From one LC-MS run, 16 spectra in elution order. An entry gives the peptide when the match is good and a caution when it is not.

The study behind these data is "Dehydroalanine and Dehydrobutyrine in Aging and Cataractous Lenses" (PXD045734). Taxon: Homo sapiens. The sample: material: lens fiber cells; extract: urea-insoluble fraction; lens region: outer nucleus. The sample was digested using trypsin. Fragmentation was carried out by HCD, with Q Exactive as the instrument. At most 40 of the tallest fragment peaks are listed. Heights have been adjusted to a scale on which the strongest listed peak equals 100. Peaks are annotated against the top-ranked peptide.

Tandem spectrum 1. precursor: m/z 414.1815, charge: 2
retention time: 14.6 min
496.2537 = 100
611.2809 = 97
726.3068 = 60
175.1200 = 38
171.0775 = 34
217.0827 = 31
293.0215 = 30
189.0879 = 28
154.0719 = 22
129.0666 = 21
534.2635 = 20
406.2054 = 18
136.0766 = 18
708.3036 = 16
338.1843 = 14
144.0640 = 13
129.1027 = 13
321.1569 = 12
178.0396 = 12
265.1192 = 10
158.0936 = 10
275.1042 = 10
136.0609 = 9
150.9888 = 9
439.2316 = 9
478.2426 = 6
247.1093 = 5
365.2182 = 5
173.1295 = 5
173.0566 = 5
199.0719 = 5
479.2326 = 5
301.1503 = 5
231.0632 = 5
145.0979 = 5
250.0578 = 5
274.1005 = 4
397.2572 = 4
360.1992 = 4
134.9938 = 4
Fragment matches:
175.1200 y1 +R
338.1843 y2 +Y
439.2316 y3 +T
496.2537 y4 +G
611.2809 y5 +N(deam)
726.3068 y6 +D
217.0827 b2 +TD
158.0936 y1-17
321.1569 y2-17
478.2426 y4-18
708.3036 y6-18
199.0719 b2-18
189.0879 a2
173.0566 int N(deam)G
231.0632 int DN(deam)
247.1093 int TY-18
265.1192 int TY
136.0766 immonium Y
ID: TDN(deam)GTYR (99%)
Share of listed intensity explained: 65%

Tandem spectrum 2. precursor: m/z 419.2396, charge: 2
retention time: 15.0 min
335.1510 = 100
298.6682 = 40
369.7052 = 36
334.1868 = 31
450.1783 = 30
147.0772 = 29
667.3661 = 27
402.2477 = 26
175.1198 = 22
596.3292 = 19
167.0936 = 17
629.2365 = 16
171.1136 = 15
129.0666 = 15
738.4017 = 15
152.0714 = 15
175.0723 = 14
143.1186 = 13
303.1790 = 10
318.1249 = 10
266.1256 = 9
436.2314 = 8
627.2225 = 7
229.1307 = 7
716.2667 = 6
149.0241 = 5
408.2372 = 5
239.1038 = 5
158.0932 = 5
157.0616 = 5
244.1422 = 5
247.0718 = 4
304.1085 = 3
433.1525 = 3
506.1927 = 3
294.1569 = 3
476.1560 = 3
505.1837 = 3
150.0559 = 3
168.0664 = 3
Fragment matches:
175.1198 y1 +R
303.1790 y2 +Q
402.2477 y3 +V
596.3292 y4 +H(cam)
298.6682 y4^2
667.3661 y5 +A
334.1868 y5^2
738.4017 y6 +A
369.7052 y6^2
171.1136 b2 +VA
436.2314 b4 +AH(cam)
158.0932 y1-17
143.1186 a2
408.2372 a4
266.1256 int AH(cam)
294.1569 int H(cam)V
ID: VAAH(cam)VQR (90%)
Share of listed intensity explained: 48%

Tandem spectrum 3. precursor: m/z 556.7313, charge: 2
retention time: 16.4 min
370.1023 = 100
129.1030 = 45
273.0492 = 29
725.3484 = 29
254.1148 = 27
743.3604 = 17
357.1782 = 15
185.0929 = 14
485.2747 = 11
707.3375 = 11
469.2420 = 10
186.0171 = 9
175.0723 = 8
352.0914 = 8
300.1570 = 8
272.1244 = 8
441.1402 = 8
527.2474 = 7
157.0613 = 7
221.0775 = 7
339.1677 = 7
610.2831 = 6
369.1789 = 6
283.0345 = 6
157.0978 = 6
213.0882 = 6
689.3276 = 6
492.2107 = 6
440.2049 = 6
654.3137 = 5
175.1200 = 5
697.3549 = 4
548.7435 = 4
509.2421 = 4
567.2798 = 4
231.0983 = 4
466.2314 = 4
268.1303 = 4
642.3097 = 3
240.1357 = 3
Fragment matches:
186.0171 y1 +S(ph)
273.0492 y2 +S
370.1023 y3 +P
441.1402 y4 +A
492.2107 y9^2
743.3604 b7
175.0723 y2-98
272.1244 y3-98
352.0914 y3-18
369.1789 b3-18
466.2314 b4-18
567.2798 b5-18
654.3137 b6-18
725.3484 b7-18
231.0983 a2
157.0978 int PS-28
185.0929 int PS
357.1782 int PTSA
ID: EEKPTSAPSS(ph) (75%); or EEKPTSAPS(ph)S (25%)

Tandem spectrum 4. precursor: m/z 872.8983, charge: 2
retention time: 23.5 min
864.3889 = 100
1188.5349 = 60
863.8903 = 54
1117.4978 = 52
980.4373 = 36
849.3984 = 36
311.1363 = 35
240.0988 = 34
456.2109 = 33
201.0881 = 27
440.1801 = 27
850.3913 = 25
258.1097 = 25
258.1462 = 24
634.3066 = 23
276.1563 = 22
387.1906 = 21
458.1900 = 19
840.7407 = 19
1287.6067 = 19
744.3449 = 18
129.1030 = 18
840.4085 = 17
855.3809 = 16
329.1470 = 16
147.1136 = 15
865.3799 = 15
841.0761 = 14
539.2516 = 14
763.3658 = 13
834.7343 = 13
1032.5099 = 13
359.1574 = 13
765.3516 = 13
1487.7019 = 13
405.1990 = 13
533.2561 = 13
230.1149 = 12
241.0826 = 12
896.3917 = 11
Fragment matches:
147.1136 y1 +K
276.1563 y2 +E
405.1990 y3 +E
533.2561 y4 +Q
634.3066 y5 +T
849.3984 y7 +SQ
980.4373 y8 +M
1117.4978 y9 +H
1188.5349 y10 +A
1287.6067 y11 +V
744.3449 y13^2 +AE
258.1097 b2 +Q(deam)Q
329.1470 b3 +A
458.1900 b4 +E
765.3516 b7 +VAH
896.3917 b8 +M
129.1030 y1-18
258.1462 y2-18
387.1906 y3-18
240.0988 b2-18
241.0826 b2-17
311.1363 b3-18
440.1801 b4-18
539.2516 b5-18
230.1149 a2
863.8903 precursor-18^2
864.3889 precursor-17^2
201.0881 int AE
359.1574 int TQE
ID: Q(deam)QAEVAHMSQTQEEK (95%)
Share of listed intensity explained: 80%

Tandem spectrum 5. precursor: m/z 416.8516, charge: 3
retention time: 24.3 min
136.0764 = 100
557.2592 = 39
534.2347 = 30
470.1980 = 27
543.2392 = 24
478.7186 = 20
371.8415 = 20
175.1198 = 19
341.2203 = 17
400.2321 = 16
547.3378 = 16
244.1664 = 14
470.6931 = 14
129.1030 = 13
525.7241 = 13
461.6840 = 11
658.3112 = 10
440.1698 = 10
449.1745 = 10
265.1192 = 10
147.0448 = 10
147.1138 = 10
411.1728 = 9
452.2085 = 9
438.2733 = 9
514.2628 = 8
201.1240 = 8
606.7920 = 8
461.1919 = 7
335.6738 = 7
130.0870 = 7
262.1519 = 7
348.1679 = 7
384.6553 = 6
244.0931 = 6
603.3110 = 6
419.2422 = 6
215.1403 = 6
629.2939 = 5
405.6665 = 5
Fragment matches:
147.1138 y1 +K
547.3378 y4 +PFR
478.7186 y7^2 +NE(ca)Q
543.2392 y8^2 +E
129.1030 y1-18
130.0870 y1-17
470.1980 y7-17^2
534.2347 y8-18^2
265.1192 a2
411.1728 precursor-17^3
244.0931 int EN
136.0764 immonium Y
ID: YENEQPFRK, carrying a calcium ion in place of two protons (+37.947 Da) at an undetermined site (90%)

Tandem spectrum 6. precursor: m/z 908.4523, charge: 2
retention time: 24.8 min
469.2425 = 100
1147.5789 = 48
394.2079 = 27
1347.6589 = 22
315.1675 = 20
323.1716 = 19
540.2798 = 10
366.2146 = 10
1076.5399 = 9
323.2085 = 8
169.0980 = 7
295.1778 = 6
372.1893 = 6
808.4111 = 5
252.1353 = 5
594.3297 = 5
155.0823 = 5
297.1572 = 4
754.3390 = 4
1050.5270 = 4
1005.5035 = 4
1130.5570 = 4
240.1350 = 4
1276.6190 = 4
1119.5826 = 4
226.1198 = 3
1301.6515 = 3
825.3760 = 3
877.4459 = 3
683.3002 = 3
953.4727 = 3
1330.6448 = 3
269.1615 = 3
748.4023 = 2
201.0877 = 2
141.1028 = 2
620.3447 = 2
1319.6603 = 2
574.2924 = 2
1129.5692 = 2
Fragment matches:
315.1675 y4
372.1893 y5 +G
469.2425 y6 +P
540.2798 y7 +A
808.4111 y17^2
201.0877 b2 +AE
594.3297 b6
1276.6190 b12
1347.6589 b13 +A
297.1572 y4-18
1330.6448 b13-17
1319.6603 a13
141.1028 int AP-28
155.0823 int PG
169.0980 int AP
226.1198 int APG
240.1350 int AAP
252.1353 int PGP
323.1716 int APGP
323.2085 int PPK
394.2079 int PGPAA
620.3447 int PPKAPE
683.3002 int PEQEQA
ID: AEPPKAPEQEQAAPGPAAG (90%)
Share of listed intensity explained: 70%

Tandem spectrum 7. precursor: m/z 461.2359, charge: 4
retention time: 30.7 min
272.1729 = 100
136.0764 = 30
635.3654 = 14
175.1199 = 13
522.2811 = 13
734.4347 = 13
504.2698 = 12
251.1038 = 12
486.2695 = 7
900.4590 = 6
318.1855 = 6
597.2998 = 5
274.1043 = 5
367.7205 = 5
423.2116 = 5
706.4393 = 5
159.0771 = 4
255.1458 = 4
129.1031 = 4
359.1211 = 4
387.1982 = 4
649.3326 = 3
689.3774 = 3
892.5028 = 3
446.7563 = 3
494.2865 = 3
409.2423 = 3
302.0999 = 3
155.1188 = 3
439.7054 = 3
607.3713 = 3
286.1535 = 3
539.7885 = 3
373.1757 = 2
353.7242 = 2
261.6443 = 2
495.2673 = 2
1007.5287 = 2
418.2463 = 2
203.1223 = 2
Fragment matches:
175.1199 y1 +R
272.1729 y2 +P
387.1982 y3 +D
486.2695 y4 +V
649.3326 y5 +Y
286.1535 b2 +ER
423.2116 b3 +H
522.2811 b4 +V
261.6443 b4^2
635.3654 b5 +L
318.1855 b5^2
734.4347 b6 +V
367.7205 b6^2
418.2463 b7^2 +T
892.5028 b8 +G
446.7563 b8^2
1007.5287 b9 +D
504.2698 b9^2
539.7885 b10^2 +A
597.2998 b11^2 +N(deam)
255.1458 y2-17
409.2423 b7-18^2
495.2673 b9-18^2
494.2865 a4
607.3713 a5
706.4393 a6
159.0771 int TG
274.1043 int TGD
302.0999 int DAN(deam)
359.1211 int GDAN(deam)
373.1757 int VTGD
136.0764 immonium Y
ID: ERHVLVTGDAN(deam)YVDPR (90%)
Share of listed intensity explained: 89%

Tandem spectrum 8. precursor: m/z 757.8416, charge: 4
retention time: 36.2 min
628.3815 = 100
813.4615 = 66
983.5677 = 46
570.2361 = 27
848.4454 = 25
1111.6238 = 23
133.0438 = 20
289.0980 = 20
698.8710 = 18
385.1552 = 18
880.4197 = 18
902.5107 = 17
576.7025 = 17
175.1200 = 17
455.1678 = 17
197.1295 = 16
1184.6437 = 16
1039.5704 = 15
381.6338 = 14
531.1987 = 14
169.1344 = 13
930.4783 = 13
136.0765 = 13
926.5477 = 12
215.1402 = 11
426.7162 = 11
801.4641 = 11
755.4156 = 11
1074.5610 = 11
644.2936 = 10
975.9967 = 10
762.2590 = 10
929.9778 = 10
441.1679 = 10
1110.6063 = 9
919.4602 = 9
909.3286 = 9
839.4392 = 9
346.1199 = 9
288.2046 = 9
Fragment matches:
175.1200 y1 +R
288.2046 y2 +I
801.4641 y7
902.5107 y8 +T
1039.5704 y9 +H
1110.6063 y10 +A
698.8710 y13^2 +GTQ
755.4156 y14^2 +L
848.4454 y16^2 +GE
929.9778 y17^2 +Y
762.2590 b6
381.6338 b6^2
909.3286 b7 +F
455.1678 b7^2
839.4392 y16-18^2
576.7025 b9-18^2
133.0438 immonium C(cam)
136.0765 immonium Y
930.4783 y17^2 M+1
ID: DRHS(ph)GEFC(cam)TYGELGTQAHTGQLQSIR (85%)
Share of listed intensity explained: 36%

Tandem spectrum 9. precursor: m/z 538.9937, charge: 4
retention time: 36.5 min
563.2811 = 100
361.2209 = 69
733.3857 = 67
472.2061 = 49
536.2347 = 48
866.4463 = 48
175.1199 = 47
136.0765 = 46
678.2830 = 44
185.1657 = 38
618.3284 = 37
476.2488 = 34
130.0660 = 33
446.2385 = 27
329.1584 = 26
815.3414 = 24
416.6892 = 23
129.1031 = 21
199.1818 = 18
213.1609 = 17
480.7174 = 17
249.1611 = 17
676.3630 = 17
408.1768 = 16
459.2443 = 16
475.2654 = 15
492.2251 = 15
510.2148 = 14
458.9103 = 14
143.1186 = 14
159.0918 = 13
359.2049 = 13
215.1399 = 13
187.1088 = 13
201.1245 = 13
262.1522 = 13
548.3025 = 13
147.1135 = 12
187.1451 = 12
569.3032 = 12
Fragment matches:
175.1199 y1 +R
361.2209 y3 +SV
476.2488 y4 +D
563.2811 y5 +S
676.3630 y6 +L
733.3857 y7 +G
329.1584 b3 +RGD
492.2251 b4 +Y
678.2830 b6 +AD
815.3414 b7 +H
408.1768 b7^2
472.2061 b8^2 +Q
536.2347 b9^2 +Q
187.1088 int SV
201.1245 int LS
136.0765 immonium Y
159.0918 immonium W
ID: RGDYADHQQW(diox)MGLSDSVR (75%); or RGDYADHQQWM(diox)GLSDSVR (15%)

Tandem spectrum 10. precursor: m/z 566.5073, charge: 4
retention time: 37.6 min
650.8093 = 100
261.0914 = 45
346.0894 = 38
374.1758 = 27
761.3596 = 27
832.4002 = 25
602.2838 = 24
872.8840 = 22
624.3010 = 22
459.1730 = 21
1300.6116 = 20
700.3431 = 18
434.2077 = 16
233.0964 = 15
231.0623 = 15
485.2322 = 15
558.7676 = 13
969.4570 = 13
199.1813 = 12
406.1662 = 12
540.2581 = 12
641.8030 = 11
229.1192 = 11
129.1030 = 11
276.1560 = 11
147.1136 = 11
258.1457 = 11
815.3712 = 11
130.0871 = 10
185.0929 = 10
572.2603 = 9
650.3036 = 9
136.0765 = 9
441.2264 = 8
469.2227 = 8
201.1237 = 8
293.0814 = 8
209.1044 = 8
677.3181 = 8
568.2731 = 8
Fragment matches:
147.1136 y1 +K
276.1560 y2 +E
624.3010 y5 +GYQ
761.3596 y6 +H
832.4002 y7 +A
969.4570 y8 +H
485.2322 y8^2
558.7676 y9^2 +F
602.2838 y10^2 +S
1300.6116 y11 +P
650.8093 y11^2
434.2077 y11^3
700.3431 y12^2 +V
815.3712 y14^2 +DD
872.8840 y15^2 +D
293.0814 b2 +M(diox)E
406.1662 b3 +I
129.1030 y1-18
130.0871 y1-17
258.1457 y2-18
641.8030 y11-18^2
185.0929 int PS
201.1237 int ID-28
209.1044 int HA
229.1192 int ID
231.0623 int DD
346.0894 int DDD
459.1730 int IDDD
469.2227 int PSFH
540.2581 int PSFHA
677.3181 int PSFHAH
136.0765 immonium Y
ID: M(diox)EIIDDDVPSFHAHGYQEK (70%)

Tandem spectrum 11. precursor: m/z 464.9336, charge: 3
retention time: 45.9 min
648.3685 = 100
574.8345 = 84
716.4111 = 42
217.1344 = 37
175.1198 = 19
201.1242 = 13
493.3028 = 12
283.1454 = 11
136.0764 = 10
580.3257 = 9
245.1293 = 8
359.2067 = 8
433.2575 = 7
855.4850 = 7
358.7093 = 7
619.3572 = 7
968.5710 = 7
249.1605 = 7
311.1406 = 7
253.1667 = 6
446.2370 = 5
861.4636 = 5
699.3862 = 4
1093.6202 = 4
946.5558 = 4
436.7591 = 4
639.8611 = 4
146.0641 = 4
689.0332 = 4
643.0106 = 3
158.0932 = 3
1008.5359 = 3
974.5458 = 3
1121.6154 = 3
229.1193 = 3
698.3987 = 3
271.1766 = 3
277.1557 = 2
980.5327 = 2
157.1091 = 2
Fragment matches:
175.1198 y1 +R
619.3572 y5
716.4111 y6 +P
358.7093 y6^2
436.7591 y7^2 +R
493.3028 y8^2 +L
574.8345 y9^2 +Y
648.3685 y10^2 +F
245.1293 b2 +PF
157.1091 y1-18
158.0932 y1-17
271.1766 y2-17
698.3987 y6-18
699.3862 y6-17
855.4850 y7-17
968.5710 y8-17
639.8611 y10-17^2
217.1344 a2
249.1605 int YL-28
277.1557 int YL
283.1454 int FY-28
311.1406 int FY
433.2575 int YLR
580.3257 int FYLR
136.0764 immonium Y
ID: PFYLRPPSFLR (99%)
Share of listed intensity explained: 85%

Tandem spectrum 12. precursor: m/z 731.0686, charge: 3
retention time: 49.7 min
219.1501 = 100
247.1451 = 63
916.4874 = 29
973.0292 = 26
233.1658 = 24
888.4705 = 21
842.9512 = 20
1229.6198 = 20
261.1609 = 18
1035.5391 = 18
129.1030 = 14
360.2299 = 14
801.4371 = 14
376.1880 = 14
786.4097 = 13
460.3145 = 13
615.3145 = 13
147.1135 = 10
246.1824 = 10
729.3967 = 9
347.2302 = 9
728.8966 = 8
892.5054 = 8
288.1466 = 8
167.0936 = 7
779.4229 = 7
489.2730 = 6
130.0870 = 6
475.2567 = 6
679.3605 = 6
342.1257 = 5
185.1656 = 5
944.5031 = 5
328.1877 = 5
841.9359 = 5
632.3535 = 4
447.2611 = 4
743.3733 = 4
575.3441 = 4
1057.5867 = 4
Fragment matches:
147.1135 y1 +K
246.1824 y2 +V
347.2302 y3 +T
460.3145 y4 +L
575.3441 y5 +D
801.4371 y7 +PE
888.4705 y8 +S
1035.5391 y9 +F
1229.6198 y10 +H(cam)
615.3145 y10^2
679.3605 y11^2 +K
728.8966 y12^2 +V
786.4097 y13^2 +D
842.9512 y14^2 +L
916.4874 y15^2 +F
973.0292 y16^2 +I
247.1451 b2 +FV
360.2299 b3 +I
129.1030 y1-18
130.0870 y1-17
219.1501 a2
233.1658 int IF-28
261.1609 int IF
328.1877 int LDV
376.1880 int FLD
475.2567 int FLDV
489.2730 int IFLD
729.3967 y12^2 M+1
ID: FVIFLDVKH(cam)FSPEDLTVK (75%)

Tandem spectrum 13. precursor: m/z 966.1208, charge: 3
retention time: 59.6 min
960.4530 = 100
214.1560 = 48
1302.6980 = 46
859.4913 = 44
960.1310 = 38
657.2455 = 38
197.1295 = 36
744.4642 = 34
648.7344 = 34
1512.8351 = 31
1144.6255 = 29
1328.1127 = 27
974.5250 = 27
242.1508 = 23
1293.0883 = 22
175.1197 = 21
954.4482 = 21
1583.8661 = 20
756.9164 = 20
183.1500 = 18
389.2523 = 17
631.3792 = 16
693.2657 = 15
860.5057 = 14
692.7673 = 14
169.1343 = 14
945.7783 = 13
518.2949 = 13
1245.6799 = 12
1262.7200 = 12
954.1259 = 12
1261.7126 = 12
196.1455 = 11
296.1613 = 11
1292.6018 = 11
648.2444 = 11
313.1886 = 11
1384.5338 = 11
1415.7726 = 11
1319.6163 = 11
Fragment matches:
175.1197 y1 +R
389.2523 y3 +TI
518.2949 y4 +E
631.3792 y5 +L
744.4642 y6 +I
859.4913 y7 +D
974.5250 y8 +D
1144.6255 y10 +GL
1245.6799 y11 +T
1302.6980 y12 +G
1415.7726 y13 +I
1512.8351 y14 +P
756.9164 y14^2
1583.8661 y15 +A
1328.1127 y24^2
242.1508 b2 +QL
313.1886 b3 +A
1384.5338 b12
296.1613 b3-17
214.1560 a2
960.4530 precursor-17^3
ID: QLAGC(cam)ELEQMDAPIGTGLDDILETIR plus a calcium ion in place of two protons (+37.947 Da), site not determined (90%)

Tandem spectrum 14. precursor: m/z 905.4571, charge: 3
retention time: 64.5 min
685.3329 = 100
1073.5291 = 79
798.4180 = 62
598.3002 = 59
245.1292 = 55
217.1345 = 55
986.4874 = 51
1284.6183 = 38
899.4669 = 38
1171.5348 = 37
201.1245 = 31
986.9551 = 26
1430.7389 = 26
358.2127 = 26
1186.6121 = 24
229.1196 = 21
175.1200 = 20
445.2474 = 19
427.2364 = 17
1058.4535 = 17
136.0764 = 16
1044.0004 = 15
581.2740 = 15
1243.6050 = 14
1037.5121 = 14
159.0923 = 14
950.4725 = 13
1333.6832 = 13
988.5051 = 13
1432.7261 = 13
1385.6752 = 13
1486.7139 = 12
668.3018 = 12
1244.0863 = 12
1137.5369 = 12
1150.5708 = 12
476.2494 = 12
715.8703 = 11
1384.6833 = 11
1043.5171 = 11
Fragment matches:
175.1200 y1 +R
598.3002 y4 +PYY
685.3329 y5 +S
798.4180 y6 +I
899.4669 y7 +T
1073.5291 y9 +SS
1186.6121 y10 +L
1333.6832 y11 +F
1430.7389 y12 +P
715.8703 y12^2
1058.4535 b9
1171.5348 b10 +L
1284.6183 b11 +L
581.2740 y4-17
668.3018 y5-17
201.1245 int LS
217.1345 int PF-28
229.1196 int DL
245.1292 int PF
358.2127 int LPF
445.2474 int PFLS
136.0764 immonium Y
ID: FGEGLFEYDLLPFLSSTISPYYR (99%)
Share of listed intensity explained: 73%

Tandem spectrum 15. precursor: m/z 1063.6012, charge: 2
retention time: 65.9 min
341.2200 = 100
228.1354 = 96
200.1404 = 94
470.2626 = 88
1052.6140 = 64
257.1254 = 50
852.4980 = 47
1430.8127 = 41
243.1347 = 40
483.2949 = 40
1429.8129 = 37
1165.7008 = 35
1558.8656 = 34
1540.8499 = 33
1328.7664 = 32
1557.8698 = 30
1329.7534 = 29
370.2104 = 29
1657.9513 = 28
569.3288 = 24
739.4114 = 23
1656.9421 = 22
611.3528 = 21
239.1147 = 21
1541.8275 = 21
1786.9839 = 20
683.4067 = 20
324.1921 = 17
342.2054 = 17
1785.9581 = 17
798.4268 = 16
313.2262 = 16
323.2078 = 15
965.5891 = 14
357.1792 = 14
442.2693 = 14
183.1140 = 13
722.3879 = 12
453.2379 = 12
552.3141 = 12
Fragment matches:
257.1254 y2 +HT
370.2104 y3 +I
483.2949 y4 +I
611.3528 y5 +Q
739.4114 y6 +Q
852.4980 y7 +L
965.5891 y8 +I
1052.6140 y9 +S
1165.7008 y10 +I
1328.7664 y11 +Y
1429.8129 y12 +T
1557.8698 y13 +Q
1656.9421 y14 +V
228.1354 b2 +NL
341.2200 b3 +L
470.2626 b4 +E
569.3288 b5 +V
239.1147 y2-18
722.3879 y6-17
1540.8499 y13-17
323.2078 b3-18
324.1921 b3-17
453.2379 b4-17
200.1404 a2
313.2262 a3
442.2693 a4
243.1347 int LE
342.2054 int LEV
357.1792 int EVQ
1430.8127 y12 M+1
1558.8656 y13 M+1
1657.9513 y14 M+1
ID: NLLEVQTYISILQQIIHT (99%)
Share of listed intensity explained: 89%

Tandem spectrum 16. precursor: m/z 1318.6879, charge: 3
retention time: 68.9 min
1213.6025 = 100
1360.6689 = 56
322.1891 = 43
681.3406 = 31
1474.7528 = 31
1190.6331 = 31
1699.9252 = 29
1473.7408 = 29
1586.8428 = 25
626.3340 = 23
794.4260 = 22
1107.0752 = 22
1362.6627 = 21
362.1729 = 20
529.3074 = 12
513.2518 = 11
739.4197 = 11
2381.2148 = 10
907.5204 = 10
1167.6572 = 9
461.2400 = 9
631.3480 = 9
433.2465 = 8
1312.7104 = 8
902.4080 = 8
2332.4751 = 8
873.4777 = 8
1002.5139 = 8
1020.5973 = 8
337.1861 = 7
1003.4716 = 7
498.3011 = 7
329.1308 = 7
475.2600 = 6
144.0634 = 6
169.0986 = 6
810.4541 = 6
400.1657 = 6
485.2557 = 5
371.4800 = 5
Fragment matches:
322.1891 y2 +FR
902.4080 y7
1003.4716 y8 +T
1213.6025 y10 +PL
1360.6689 y11 +F
1473.7408 y12 +L
1586.8428 y13 +L
1699.9252 y14 +L
1190.6331 y21^2
362.1729 b3 +FVD
461.2400 b4 +V
631.3480 b6 +LG
873.4777 b8 +LE
1002.5139 b9 +E
433.2465 a4
169.0986 int PA
329.1308 int PAC(cam)
337.1861 int PAPA
400.1657 int APAC(cam)
513.2518 int PAC(cam)AL
626.3340 int PAC(cam)ALL
1474.7528 y12 M+1
ID: FVDVLGLEEESLGSVPAPAC(cam)ALLLLFPLTAQHEN(deam)FR (90%)
Share of listed intensity explained: 70%